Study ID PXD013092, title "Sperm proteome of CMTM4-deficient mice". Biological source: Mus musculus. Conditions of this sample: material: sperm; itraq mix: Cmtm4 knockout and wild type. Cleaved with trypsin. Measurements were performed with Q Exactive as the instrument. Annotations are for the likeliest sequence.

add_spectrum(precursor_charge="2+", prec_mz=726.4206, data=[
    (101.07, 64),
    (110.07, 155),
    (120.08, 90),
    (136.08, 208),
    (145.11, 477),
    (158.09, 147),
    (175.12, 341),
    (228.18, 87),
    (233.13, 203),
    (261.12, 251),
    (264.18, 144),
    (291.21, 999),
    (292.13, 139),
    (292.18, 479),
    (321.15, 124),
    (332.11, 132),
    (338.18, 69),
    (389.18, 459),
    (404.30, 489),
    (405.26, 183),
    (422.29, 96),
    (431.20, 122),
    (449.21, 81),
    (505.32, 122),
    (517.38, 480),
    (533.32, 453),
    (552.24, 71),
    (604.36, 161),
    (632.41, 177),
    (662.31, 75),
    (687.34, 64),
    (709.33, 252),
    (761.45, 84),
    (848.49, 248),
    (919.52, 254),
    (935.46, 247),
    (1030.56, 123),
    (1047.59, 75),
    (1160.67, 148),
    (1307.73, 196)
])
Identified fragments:
| m/z | ion |
|---|---|
| 291.21 | y1 +K(itraq4) |
| 404.30 | y2 +L |
| 517.38 | y3 +L |
| 632.41 | y4 +D |
| 761.45 | y5 +E |
| 848.49 | y6 +S |
| 919.52 | y7 +A |
| 1160.67 | y9 +LQ |
| 292.18 | b1 +(itraq4)-F |
| 405.26 | b2 +L |
| 533.32 | b3 +Q |
| 604.36 | b4 +A |
| 935.46 | b7 +SED |
| 1030.56 | y8-NH3 |
| 264.18 | a1 |
| 505.32 | a3 |
| 332.11 | int(SED) |
| 101.07 | immonium Q |
| 120.08 | immonium F |
| 145.11 | whole tag |
Sequences that fit:
#1 (itraq4)-FLQASEDLLK(itraq4) | 99%
Mods: an iTRAQ 4-plex tag on the N-terminus and an iTRAQ 4-plex tag on K10
Formula: C61[13C]6H110N14[15N]2O19
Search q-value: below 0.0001
Observed mass: 1450.827 Da
Residues the ladder does not order: none